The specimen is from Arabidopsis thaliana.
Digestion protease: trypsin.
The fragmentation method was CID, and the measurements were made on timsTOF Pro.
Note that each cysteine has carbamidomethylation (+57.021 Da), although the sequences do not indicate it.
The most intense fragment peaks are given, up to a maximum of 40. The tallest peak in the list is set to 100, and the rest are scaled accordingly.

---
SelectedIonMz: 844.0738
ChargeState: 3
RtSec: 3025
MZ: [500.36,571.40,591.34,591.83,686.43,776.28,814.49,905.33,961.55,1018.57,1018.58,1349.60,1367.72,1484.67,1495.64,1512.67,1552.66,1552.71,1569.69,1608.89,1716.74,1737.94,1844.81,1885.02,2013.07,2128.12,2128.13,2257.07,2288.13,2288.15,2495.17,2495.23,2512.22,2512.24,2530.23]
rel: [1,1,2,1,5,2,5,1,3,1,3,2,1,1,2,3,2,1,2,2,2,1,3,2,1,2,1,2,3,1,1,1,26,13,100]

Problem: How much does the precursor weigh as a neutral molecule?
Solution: 2529.200 Da, i.e. (m/z − 1.00728) × 3.

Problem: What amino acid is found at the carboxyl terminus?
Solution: The residue is arginine (R).

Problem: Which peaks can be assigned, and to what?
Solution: y_4 500.36 | y_5 571.40 | y_10^2 591.34 | y_6 686.43 | b_6-NH3 776.28 | y_7 814.49 | b_7-NH3 905.33 | y_8 961.55 | y_9 1018.57 | b_11 1349.60 | y_12 1367.72 | a_12 1484.67 | b_12-NH3 1495.64 | b_12 1512.67 | b_13-NH3 1552.66 | b_13 1569.69 | y_14 1608.89 | b_14 1716.74 | y_15 1737.94 | b_15 1844.81 | y_16 1885.02 | y_17 2013.07 | y_18 2128.12 | b_19 2257.07 | y_19 2288.13 | precursor 2530.23

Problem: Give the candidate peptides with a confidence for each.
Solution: QNCDQFEKLGEYGFQN(deam)ALIVR [99%]

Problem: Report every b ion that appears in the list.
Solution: b11, b12, b13, b14, b15 and b19.